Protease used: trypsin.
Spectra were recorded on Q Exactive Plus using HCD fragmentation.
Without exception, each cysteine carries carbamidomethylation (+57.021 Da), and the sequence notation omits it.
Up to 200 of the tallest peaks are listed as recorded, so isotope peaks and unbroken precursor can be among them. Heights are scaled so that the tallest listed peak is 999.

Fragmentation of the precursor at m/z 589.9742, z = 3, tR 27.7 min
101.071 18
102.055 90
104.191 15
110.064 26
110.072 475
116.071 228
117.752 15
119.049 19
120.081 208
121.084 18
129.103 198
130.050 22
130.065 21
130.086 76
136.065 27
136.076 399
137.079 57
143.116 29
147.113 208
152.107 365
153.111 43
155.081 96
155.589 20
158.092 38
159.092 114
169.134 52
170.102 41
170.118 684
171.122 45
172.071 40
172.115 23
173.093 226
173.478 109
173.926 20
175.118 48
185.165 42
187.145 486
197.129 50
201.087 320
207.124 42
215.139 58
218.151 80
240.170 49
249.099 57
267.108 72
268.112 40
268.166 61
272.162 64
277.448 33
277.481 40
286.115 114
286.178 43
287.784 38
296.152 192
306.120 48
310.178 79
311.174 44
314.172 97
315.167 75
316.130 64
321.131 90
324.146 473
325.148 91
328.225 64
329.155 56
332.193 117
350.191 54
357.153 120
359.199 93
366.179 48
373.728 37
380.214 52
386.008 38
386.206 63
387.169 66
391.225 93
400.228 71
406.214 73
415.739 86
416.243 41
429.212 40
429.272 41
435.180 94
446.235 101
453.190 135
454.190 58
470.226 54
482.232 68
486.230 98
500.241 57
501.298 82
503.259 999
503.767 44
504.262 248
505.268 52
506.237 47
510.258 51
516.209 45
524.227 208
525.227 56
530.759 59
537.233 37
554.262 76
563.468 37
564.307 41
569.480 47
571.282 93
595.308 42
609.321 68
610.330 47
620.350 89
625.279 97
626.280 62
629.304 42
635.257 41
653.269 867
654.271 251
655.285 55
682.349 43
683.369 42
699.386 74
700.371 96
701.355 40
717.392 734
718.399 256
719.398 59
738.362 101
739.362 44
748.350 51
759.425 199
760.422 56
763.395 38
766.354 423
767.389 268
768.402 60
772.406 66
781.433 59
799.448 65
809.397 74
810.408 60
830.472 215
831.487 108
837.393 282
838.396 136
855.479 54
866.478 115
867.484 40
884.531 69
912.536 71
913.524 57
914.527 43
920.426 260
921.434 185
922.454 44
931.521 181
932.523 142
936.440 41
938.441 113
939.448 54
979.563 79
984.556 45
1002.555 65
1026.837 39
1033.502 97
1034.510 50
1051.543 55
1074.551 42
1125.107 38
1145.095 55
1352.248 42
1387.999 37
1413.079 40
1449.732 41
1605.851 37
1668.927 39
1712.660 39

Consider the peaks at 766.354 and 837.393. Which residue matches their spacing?
Observed 71.039, residue mass 71.037, matched to alanine (A).

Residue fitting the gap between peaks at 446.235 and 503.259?
A gap of 57.024 fits glycine (G), residue mass 57.021.

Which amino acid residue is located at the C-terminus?
Lysine (K)

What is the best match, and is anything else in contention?
1. HWEAELATLK(hib)GNNAK - very likely, 90%

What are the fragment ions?
147.113 [y1], 218.151 [y2], 332.193 [y3], 446.235 [y4], 503.259 [y5], 717.392 [y6], 359.199 [y6++], 830.472 [y7], 415.739 [y7++], 931.521 [y8], 1002.555 [y9], 324.146 [b2], 453.190 [b3], 524.227 [b4], 653.269 [b5], 766.354 [b6], 837.393 [b7], 938.441 [b8], 129.103 [y1-H2O], 130.086 [y1-NH3], 315.167 [y3-NH3], 429.212 [y4-NH3], 486.230 [y5-NH3], 700.371 [y6-NH3], 913.524 [y8-H2O], 984.556 [y9-H2O], 435.180 [b3-H2O], 635.257 [b5-H2O], 748.350 [b6-H2O], 920.426 [b8-H2O], 1033.502 [b9-H2O], 296.152 [a2], 625.279 [a5], 738.362 [a6], 809.397 [a7], 155.081 [int AT-H2O], 172.071 [int GN], 173.093 [int AT], 187.145 [int TL-CO], 197.129 [int TL-H2O], 201.087 [int EA], 215.139 [int TL], 268.166 [int LAT-H2O], 272.162 [int K(hib)G], 286.115 [int GNN], 286.178 [int LAT], 314.172 [int AEL], 316.130 [int WE], 328.225 [int LK(hib)], 357.153 [int GNNA], 386.206 [int K(hib)GN], 387.169 [int WEA], 429.272 [int TLK(hib)], 516.209 [int WEAE], 102.055 [imm. E], 110.072 [imm. H], 159.092 [imm. W], 325.148 [b2 13C], 416.243 [y7++ 13C], 454.190 [b3 13C], 504.262 [y5 13C], 505.268 [y5 13C2], 525.227 [b4 13C], 626.280 [a5 13C], 654.271 [b5 13C], 718.399 [y6 13C], 719.398 [y6 13C2], 739.362 [a6 13C], 810.408 [a7 13C], 838.396 [b7 13C], 914.527 [y8-H2O 13C], 921.434 [b8-H2O 13C], 932.523 [y8 13C], 939.448 [b8 13C], 1034.510 [b9-H2O 13C]

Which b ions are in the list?
b2, b3, b4, b5, b6, b7 and b8.

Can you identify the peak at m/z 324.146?
mz=324.146; ion=b2; description=the first 2 residues (HW), charge 1+

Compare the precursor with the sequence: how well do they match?
The computed m/z is 589.9723; the error is therefore +3.2 ppm.